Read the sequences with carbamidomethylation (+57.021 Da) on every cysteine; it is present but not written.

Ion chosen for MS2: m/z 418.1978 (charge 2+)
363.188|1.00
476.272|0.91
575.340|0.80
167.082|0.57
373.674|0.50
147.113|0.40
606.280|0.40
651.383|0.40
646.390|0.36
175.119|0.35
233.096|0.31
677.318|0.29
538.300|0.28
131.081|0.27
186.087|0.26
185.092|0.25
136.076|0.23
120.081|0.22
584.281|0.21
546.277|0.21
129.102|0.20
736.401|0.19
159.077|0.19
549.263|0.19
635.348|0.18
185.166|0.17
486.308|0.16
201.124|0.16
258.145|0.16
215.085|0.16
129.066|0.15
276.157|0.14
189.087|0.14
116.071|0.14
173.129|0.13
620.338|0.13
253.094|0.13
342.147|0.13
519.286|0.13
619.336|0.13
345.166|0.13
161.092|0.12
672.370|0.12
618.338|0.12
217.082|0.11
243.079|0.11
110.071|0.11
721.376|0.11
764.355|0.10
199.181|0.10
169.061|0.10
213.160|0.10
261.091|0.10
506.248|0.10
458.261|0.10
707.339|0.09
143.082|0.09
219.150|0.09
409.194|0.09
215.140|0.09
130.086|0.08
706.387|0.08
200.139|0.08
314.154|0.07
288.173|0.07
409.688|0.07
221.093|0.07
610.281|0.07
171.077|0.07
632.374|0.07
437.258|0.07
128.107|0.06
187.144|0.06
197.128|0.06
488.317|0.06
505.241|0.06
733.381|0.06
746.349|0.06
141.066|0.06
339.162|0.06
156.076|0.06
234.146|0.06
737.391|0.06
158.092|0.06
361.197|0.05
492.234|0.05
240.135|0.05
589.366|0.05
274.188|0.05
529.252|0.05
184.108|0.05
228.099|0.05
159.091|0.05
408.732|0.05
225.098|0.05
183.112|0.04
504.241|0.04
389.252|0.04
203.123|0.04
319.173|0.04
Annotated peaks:
ion	m/z
y1 +R	175.119
y2 +W	361.197
y3 +M	492.234
y4 +G	549.263
y5 +G	606.280
y6 +T	707.339
y7 +G	764.355
b2 +AG	129.066
y1-NH3	158.092
y6-H2O(2+)	345.166
y7-H2O	746.349
y7-H2O(2+)	373.674
parent-H2O(2+)	409.194
parent-NH3(2+)	409.688
imm(W)	159.091
Proposed peptides:
  AGTGGMWR - fairly confident
Precursor error: +0.5 ppm
Intensity explained: 15%
Backbone bonds with an ion: 7 of 7
Neutral mass: 834.381 Da
Specificity: one end was not made by the enzyme
Residues the ladder does not order: none

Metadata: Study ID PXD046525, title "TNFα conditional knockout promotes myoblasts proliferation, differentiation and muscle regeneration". Taxonomy: Mus musculus. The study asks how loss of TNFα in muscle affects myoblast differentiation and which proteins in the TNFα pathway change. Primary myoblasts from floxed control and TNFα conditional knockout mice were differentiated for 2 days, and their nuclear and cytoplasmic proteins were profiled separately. Experimental condition: material: primary myoblasts; genotype: floxed control (Tnf flox); time: 2 days differentiation; extract: cytoplasmic protein fraction. Proteins were subjected to digestion with trypsin. Data were collected with HCD fragmentation on Orbitrap Exploris 480.